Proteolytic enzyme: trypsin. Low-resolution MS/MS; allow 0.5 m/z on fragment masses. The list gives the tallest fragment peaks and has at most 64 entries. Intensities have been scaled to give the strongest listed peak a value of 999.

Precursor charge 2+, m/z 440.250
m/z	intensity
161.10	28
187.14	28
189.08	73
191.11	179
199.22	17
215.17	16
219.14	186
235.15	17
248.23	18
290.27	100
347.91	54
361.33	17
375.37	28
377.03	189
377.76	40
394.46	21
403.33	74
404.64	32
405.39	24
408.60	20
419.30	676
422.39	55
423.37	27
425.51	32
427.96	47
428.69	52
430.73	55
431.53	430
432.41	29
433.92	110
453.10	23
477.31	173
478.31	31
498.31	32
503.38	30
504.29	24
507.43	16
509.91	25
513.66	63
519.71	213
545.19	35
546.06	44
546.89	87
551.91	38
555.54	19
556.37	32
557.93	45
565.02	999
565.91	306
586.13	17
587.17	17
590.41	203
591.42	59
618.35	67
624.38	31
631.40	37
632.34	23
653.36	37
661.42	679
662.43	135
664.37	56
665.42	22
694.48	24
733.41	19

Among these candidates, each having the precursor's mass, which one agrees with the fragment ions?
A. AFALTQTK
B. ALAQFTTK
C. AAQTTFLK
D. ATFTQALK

A fits best. Matching the b and y ions to the spectrum gives 11 for A, 6 for B, 2 for C and 2 for D.

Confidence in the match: 0.99
Fragment ions:
  248.23 y2
  477.31 y4
  590.41 y5
  661.42 y6
  219.14 b2
  290.27 b3
  403.33 b4
  733.41 b7
  191.11 a2
  431.53 precursor-H2O^2+
  478.31 y4 isotope
  591.42 y5 isotope
  662.43 y6 isotope